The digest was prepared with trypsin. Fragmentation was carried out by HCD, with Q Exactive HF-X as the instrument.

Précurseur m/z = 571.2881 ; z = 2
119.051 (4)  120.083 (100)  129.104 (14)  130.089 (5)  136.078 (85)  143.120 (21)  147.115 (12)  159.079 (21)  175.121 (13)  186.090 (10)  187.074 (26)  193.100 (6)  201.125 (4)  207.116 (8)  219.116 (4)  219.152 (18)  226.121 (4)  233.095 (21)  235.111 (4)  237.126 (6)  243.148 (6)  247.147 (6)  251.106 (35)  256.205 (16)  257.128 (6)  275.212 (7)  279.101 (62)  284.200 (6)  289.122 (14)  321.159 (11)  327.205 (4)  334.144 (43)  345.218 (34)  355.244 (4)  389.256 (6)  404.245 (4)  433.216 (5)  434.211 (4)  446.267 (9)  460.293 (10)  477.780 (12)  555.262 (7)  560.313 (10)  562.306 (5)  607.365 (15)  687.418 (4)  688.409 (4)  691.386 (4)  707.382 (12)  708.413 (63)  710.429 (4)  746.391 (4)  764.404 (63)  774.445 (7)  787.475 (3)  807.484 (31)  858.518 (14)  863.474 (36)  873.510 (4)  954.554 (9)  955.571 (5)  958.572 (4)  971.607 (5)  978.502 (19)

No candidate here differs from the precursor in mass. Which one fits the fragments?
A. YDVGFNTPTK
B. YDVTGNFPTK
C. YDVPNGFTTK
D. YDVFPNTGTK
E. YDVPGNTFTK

A, YDVGFNTPTK. Matched b and y ions by option: 9 for A, 6 for B, 5 for C, 5 for D and 5 for E.

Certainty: secure, 99%
Peaks accounted for: {"120.083": "immonium F", "136.078": "immonium Y", "764.404": "y7", "279.101": "b2", "863.474": "y8", "251.106": "a2", "345.218": "y3", "978.502": "y9", "129.104": "y1-H2O", "147.115": "y1", "707.382": "y6", "560.313": "y5", "446.267": "y4", "130.089": "y1-NH3", "327.205": "y3-H2O", "746.391": "y7-H2O"}
Probably mixed in: DAFVTFANKK/2 at m/z 570.81, with b2 187.074, y2 275.212, b3 334.144, y3 389.256, b4 433.216, y4 460.293, y5 607.365, y6 708.413, y7 807.484, y8 954.554